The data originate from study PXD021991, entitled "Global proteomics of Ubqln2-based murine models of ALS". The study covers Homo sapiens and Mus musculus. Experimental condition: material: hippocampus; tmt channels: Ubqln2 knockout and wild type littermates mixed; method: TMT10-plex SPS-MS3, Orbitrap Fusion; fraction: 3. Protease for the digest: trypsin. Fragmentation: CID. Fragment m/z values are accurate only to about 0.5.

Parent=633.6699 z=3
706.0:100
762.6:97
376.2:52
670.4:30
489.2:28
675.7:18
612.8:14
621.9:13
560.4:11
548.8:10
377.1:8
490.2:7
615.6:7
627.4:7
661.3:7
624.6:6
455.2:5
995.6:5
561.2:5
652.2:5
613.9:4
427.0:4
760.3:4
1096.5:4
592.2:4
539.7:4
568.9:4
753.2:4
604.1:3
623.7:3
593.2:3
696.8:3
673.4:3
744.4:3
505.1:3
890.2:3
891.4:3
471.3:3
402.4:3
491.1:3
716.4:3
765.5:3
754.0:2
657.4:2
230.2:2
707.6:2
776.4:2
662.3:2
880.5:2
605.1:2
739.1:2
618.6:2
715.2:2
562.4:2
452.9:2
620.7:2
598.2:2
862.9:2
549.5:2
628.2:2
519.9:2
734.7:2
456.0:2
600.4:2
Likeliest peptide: [TMT6plex]-VYC[Carbamidomethyl]LDDTQDALK[TMT6plex]
Probability: 0.99
Alternatives: none
Modifications: a TMT 6/10/11-plex tag on the N-terminus, carbamidomethylation on C3 and a TMT 6/10/11-plex tag on K12
Molecular formula: C77[13C]8H137N17[15N]2O27S
Calculated monoisotopic mass: 1897.9861 Da
Precursor error: +0.9 ppm
Share of listed intensity explained: 73%
Cleavages seen: 9 of 11
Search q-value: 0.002
Measured neutral mass: 1897.988 Da
Order not fixed by the main ion series: V1-C3
Assigned peaks:
y1+	376.2
y1+ isotope	377.1
y6++	452.9
y2-H2O+	471.3
y2+	489.2
y2+ isotope	490.2
b7++	548.8
y3+	560.4
y3+ isotope	561.2
b8++	612.8
b3+	652.2
y4-H2O+	657.4
b9++	670.4
y4+	675.7
b10++	706.0
b11++	762.6
b4+	765.5
b5+	880.5
b6+	995.6
b7+	1096.5